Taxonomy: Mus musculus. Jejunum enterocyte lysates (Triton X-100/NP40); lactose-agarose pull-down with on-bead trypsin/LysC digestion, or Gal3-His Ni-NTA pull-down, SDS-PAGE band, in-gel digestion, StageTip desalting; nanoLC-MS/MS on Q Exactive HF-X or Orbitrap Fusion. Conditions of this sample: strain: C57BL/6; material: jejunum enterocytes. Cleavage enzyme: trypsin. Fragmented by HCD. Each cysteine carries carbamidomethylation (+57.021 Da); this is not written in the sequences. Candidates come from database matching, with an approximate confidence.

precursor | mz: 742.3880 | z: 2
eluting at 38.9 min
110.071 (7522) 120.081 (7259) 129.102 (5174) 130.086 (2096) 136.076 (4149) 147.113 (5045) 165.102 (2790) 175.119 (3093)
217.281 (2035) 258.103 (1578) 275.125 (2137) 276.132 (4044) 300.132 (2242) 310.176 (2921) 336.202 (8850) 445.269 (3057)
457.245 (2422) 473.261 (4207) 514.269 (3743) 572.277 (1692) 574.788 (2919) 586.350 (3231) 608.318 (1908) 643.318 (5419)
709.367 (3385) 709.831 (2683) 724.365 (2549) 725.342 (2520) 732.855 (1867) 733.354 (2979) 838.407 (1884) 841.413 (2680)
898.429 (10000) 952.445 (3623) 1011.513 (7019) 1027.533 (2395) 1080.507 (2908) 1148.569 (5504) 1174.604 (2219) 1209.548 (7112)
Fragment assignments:
147.113 → y1 +K
310.176 → y2 +Y
457.245 → y3 +F
572.277 → y4 +D
841.413 → y7 +PAT
898.429 → y8 +G
1011.513 → y9 +L
1148.569 → y10 +H
574.788 → y10 2+
643.318 → y11 2+ +H
336.202 → b3 +VVH
473.261 → b4 +H
586.350 → b5 +L
1027.533 → b10
514.269 → b10 2+
1174.604 → b11 +F
129.102 → y1-H2O
130.086 → y1-NH3
445.269 → a4
275.125 → int HH
110.071 → H immonium
120.081 → F immonium
136.076 → Y immonium
Peptide: VVHHLGPATDFYK
Reliability: near certain, 99%
Mods: none
Calculated monoisotopic mass: 1482.7619 Da
Share of listed intensity explained: 67%
Bonds covered: 9 of 12
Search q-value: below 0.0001
From protein: SEC24 homolog B, COPII coat complex component (Sec24b, Q80ZX0)
Protein positions: 820-832
Species: Mus musculus
Measured neutral mass: 1482.761 Da